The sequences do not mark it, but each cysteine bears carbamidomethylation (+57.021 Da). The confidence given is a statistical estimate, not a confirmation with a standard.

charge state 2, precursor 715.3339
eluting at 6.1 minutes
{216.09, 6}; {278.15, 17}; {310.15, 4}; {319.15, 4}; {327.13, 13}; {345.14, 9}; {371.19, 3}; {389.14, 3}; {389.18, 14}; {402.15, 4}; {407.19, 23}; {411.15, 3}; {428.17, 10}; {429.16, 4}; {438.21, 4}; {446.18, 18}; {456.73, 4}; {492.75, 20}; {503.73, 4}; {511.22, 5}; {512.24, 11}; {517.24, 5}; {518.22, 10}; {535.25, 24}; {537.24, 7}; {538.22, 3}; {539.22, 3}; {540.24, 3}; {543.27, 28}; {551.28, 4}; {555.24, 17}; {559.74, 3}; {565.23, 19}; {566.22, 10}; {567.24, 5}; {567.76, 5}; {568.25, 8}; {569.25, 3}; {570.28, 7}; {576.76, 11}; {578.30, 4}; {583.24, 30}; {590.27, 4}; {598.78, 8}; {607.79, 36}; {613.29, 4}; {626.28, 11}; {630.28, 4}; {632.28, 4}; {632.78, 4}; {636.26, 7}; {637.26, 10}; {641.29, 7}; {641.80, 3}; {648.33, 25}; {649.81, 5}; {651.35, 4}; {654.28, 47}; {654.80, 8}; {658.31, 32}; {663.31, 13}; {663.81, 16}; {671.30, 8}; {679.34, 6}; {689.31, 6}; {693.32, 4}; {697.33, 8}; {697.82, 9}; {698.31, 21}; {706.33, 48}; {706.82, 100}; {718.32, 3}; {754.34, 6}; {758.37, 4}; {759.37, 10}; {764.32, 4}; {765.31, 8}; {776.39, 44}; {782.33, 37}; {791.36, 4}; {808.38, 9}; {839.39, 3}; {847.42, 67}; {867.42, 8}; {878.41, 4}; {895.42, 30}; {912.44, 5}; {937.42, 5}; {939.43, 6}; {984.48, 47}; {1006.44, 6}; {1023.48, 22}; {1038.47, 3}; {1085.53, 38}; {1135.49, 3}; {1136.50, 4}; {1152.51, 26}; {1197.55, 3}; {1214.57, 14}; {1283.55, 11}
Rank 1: NTETHAQLQEMK - confident
Molecular formula: C58H96N18O22S; Theoretical neutral mass: 1428.6667 Da; Precursor mass error: -9.4 ppm; Matched intensity: 82%; Backbone bonds with an ion: 11 of 11; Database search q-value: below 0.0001; Neutral mass: 1428.653 Da; Residues the ladder does not order: none
Peak annotations: 278.15 y2 +MK, 407.19 y3 +E, 535.25 y4 +Q, 648.33 y5 +L, 776.39 y6 +Q, 847.42 y7 +A, 984.48 y8 +H, 492.75 y8(2+), 1085.53 y9 +T, 543.27 y9(2+), 1214.57 y10 +E, 607.79 y10(2+), 658.31 y11(2+) +T, 216.09 b2 +NT, 345.14 b3 +E, 446.18 b4 +T, 583.24 b5 +H, 654.28 b6 +A, 782.33 b7 +Q, 895.42 b8 +L, 1023.48 b9 +Q, 512.24 b9(2+), 1152.51 b10 +E, 576.76 b10(2+), 1283.55 b11 +M, 389.18 y3-H2O, 517.24 y4-H2O, 518.22 y4-NH3, 758.37 y6-H2O, 759.37 y6-NH3, 1197.55 y10-NH3, 598.78 y10-H2O(2+), 327.13 b3-H2O, 428.17 b4-H2O, 429.16 b4-NH3, 565.23 b5-H2O, 566.22 b5-NH3, 636.26 b6-H2O, 637.26 b6-NH3, 764.32 b7-H2O, 765.31 b7-NH3, 1006.44 b9-NH3, 503.73 b9-NH3(2+), 1135.49 b10-NH3, 567.76 b10-H2O(2+), 568.25 b10-NH3(2+), 555.24 a5, 626.28 a6, 754.34 a7, 867.42 a8, 706.33 p-H2O(2+), 706.82 p-NH3(2+), 310.15 internal THA, 371.19 internal LQE, 389.14 internal QEM, 438.21 internal THAQ, 1136.50 b10-NH3 isotope

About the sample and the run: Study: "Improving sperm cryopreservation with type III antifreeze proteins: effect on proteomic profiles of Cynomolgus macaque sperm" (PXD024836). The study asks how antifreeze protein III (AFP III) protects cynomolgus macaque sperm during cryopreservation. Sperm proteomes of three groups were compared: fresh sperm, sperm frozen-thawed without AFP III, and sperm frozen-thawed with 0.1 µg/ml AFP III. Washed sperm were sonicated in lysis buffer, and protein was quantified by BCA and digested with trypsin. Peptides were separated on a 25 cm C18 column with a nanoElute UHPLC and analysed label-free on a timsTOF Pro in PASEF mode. Conditions of this sample: organism: Macaca fascicularis; material: sperm. The proteins underwent trypsin digestion. The peptides were measured on timsTOF Pro.